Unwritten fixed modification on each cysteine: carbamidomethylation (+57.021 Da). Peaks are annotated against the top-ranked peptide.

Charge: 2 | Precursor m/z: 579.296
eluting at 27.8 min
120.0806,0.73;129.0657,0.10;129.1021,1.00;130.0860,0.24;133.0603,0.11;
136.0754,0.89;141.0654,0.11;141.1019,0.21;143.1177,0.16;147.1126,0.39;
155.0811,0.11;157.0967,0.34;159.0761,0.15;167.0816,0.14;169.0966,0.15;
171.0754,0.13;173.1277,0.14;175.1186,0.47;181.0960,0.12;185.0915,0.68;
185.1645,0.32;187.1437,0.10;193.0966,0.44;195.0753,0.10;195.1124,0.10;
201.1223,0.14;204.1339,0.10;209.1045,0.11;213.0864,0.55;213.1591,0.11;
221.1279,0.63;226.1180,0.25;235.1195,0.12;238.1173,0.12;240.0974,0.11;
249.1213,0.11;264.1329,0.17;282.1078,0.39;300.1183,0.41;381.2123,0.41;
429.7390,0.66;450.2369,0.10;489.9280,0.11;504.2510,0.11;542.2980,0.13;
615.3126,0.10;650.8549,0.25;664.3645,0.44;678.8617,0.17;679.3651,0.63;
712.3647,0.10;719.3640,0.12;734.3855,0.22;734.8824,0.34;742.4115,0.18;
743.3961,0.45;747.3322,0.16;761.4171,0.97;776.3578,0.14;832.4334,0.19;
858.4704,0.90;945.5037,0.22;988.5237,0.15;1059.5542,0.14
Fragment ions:
y_1 +K	147.1126
y_6	664.3645
y_7 +P	761.4171
y_7^2	381.2123
y_8 +P	858.4704
y_8^2	429.7390
y_9 +S	945.5037
b_2 +DP	213.0864
b_3 +S	300.1183
y_1-H2O	129.1021
y_1-NH3	130.0860
b_2-H2O	195.0753
b_3-H2O	282.1078
a_2	185.0915
int. AS-H2O	141.0654
int. PA-CO	141.1019
int. AS	159.0761
int. PA	169.0966
int. PP	195.1124
int. PPPAS	450.2369
int. PPASYV	615.3126
Y immonium	136.0754
Candidates:
1) DPSPPPASYVK 99%
PTMs: none | Chemical formula: C53H80N12O17 | Share of listed intensity explained: 51% | Protein match: Myo-inositol 2-dehydrogenase putative (PHATR_3639, B5Y3B2) | Position in protein: 163-173 | Organism: Phaeodactylum tricornutum

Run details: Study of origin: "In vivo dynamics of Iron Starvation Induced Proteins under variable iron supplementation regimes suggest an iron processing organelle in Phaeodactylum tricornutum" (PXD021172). Sample from Phaeodactylum tricornutum. The proteins had been digested by trypsin. Acquired on Q Exactive Plus.